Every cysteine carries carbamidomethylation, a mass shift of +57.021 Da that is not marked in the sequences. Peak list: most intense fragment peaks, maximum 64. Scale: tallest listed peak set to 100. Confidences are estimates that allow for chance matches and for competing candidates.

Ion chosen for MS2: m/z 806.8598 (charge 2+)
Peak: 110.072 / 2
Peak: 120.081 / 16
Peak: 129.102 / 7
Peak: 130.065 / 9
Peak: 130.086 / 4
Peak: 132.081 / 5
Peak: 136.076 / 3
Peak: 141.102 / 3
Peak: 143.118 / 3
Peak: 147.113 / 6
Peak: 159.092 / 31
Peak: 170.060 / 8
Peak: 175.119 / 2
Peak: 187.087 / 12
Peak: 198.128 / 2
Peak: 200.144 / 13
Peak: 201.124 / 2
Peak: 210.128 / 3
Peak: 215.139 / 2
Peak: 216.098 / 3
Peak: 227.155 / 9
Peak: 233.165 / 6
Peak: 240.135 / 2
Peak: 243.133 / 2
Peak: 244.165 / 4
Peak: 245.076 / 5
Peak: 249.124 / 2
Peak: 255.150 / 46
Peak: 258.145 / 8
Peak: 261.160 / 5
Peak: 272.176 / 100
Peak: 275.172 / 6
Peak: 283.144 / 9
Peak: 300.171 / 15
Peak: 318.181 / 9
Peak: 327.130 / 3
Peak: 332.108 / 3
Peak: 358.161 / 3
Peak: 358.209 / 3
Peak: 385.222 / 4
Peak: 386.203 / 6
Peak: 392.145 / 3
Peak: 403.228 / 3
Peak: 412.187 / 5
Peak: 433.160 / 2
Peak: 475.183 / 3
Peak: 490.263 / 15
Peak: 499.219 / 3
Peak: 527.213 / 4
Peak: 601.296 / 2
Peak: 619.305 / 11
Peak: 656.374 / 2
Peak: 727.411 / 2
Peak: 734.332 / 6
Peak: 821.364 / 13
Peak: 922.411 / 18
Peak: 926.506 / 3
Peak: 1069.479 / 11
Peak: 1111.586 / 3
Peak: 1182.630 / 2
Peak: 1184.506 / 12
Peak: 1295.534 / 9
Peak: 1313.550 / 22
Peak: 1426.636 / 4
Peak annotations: Imm-F at 120.081; y1-H2O at 129.102; y1-NH3 at 130.086; y1 at 147.113; Imm-W at 159.092; int IE-CO at 215.139; int SQ at 216.098; int IE at 243.133; int ED at 245.076; int FT at 249.124; y2-NH3 at 258.145; a2 at 272.176; y2 at 275.172; b2 at 300.171; int SDE at 332.108; int IED at 358.161; y3-H2O at 385.222; y3-NH3 at 386.203; int EDF at 392.145; y3 at 403.228; int TSDE at 433.160; y4 at 490.263; y5-H2O at 601.296; y5 at 619.305; y6 at 734.332; y7 at 821.364; y8 at 922.411; y9 at 1069.479; y10 at 1184.506; y11-H2O at 1295.534; y11 at 1313.550; y12 at 1426.636
Proposed peptides:
1. WIEDFTSDESQQK: 99%
Formula: C70H101N17O27; Monoisotopic mass: 1611.7053 Da; Intensity explained: 65%; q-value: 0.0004; Precursor neutral mass: 1611.705 Da

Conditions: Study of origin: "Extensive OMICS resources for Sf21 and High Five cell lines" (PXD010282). The study's record names Spodoptera frugiperda and Trichoplusia ni. Sample conditions: strain: Sf21; material: cells; extract: tryptic peptides, high pH reversed-phase prefractionated; method: MaxQuant Andromeda peak list, HCD FTMS. The protease here was trypsin. Where isotope peaks gave a fragment's charge, it was converted to its singly charged m/z.